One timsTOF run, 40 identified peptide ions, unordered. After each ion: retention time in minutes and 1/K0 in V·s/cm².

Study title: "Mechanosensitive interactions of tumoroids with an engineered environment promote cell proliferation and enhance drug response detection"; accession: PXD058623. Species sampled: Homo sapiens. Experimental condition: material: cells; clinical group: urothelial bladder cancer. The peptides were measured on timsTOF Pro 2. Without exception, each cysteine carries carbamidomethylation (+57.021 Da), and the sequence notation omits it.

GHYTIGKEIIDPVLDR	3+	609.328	28.1	0.866
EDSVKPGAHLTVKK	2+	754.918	7.5	0.990
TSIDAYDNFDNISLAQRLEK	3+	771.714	33.2	0.984
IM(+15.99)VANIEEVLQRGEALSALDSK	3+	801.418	39.8	0.921
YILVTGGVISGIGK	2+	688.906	34.3	0.950
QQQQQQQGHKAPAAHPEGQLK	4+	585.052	5.8	0.852
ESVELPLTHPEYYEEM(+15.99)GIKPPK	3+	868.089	29.7	1.031
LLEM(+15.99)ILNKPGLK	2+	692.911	27.1	1.001
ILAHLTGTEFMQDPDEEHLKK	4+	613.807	24.3	0.831
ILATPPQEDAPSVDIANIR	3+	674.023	32.1	0.936
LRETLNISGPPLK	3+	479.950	24.2	0.823
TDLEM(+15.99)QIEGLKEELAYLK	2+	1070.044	41.9	1.229
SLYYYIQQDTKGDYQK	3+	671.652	26.5	0.861
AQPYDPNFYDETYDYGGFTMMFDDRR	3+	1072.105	39.8	1.065
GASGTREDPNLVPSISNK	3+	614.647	18.0	0.807
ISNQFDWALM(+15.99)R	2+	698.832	32.1	0.950
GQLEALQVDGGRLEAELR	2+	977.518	32.7	1.199
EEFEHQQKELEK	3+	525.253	8.4	0.759
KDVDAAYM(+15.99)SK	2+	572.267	6.5	0.847
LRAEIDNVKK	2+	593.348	8.2	0.893
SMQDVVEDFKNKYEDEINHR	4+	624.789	33.5	0.829
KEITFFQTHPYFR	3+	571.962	28.3	0.856
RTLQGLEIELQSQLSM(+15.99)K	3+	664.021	33.5	0.917
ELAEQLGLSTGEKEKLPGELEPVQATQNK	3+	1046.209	29.5	1.153
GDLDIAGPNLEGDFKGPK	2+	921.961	29.6	1.118
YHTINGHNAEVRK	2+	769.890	6.1	0.997
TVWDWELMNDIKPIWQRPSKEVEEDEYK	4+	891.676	38.8	1.004
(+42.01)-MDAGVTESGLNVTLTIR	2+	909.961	40.6	1.198
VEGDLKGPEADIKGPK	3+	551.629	13.0	0.829
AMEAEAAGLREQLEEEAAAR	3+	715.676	29.8	0.945
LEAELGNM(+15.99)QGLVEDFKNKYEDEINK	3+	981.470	32.5	1.014
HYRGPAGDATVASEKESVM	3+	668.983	13.9	0.832
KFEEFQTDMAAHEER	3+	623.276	16.9	0.852
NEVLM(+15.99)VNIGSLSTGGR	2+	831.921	32.4	1.025
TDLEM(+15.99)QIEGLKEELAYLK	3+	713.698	41.9	0.925
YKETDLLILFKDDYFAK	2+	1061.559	39.4	1.216
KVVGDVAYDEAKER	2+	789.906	10.4	1.069
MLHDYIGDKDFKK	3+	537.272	14.2	0.786
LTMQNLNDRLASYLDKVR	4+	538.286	34.9	0.801
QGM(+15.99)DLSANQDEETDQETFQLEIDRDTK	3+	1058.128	28.2	1.028